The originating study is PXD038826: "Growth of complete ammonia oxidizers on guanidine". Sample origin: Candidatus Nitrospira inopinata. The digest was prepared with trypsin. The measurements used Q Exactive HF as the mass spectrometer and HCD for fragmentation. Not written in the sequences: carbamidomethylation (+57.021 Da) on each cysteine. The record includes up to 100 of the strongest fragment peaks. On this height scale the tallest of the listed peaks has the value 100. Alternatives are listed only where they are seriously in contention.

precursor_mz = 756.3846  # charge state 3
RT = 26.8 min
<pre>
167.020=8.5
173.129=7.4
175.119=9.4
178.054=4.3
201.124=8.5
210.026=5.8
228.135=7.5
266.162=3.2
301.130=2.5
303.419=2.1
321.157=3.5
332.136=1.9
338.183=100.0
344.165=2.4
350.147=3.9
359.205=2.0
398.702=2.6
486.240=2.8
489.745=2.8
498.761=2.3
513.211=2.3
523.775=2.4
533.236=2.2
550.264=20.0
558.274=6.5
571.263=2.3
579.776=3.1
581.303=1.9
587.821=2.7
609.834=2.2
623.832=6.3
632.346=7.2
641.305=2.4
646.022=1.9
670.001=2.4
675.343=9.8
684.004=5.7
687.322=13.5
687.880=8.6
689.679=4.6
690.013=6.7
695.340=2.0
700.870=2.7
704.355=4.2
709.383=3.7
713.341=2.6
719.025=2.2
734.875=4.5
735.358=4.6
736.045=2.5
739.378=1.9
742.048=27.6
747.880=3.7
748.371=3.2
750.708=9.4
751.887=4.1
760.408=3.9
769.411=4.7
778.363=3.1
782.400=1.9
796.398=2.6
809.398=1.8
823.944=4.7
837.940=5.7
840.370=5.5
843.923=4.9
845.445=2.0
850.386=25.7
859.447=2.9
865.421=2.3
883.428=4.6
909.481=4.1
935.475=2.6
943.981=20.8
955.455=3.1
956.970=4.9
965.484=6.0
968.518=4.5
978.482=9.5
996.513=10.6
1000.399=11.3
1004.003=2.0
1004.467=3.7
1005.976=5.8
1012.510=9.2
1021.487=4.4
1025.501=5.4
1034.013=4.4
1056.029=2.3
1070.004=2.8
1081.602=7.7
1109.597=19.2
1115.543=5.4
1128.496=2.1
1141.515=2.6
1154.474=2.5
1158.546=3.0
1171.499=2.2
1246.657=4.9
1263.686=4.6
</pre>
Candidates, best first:
1. LSPADRDQLIHK[+43.0058]YHPDYR	0.90
Modified residues: carbamylation on K12; Chemical formula: C100H151N31O30; Calculated mass: 2266.1243 Da; Precursor mass error: +3.4 ppm; Matched intensity: 55%; Backbone bonds with an ion: 10 of 17; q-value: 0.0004; From protein: Succinate dehydrogenase/fumarate reductase, flavoprotein subunit or L-aspartate oxidase (sdhA or nadB, A0A0S4KN65); Neutral mass: 2266.132 Da; Order taken from the database: L1-S2, P3-Q8, P15-D16
Fragment assignments:
mz,ion
175.119,y1 +R
338.183,y2 +Y
550.264,y4 +PD
687.322,y5 +H
344.165,y5++
850.386,y6 +Y
1021.487,y7 +K[+43.0058]
1158.546,y8 +H
579.776,y8++
1034.013,y16++
689.679,y16+++
201.124,b2 +LS
883.428,b8
996.513,b9 +L
498.761,b9++
1109.597,b10 +I
1246.657,b11 +H
623.832,b11++
709.383,b12++ +K[+43.0058]
859.447,b14++ +YH
965.484,b16++ +PD
321.157,y2-NH3
533.236,y4-NH3
1004.467,y7-NH3
1141.515,y8-NH3
571.263,y8-NH3++
747.880,y11-H2O++
748.371,y11-NH3++
1025.501,y16-NH3++
865.421,b8-H2O
700.870,b12-NH3++
782.400,b13-NH3++
956.970,b16-NH3++
173.129,a2
968.518,a9
1081.602,a10
750.708,prec-NH3+++
301.130,internal YH
350.147,internal HPD
513.211,internal YHPD
690.013,y16+++ isotope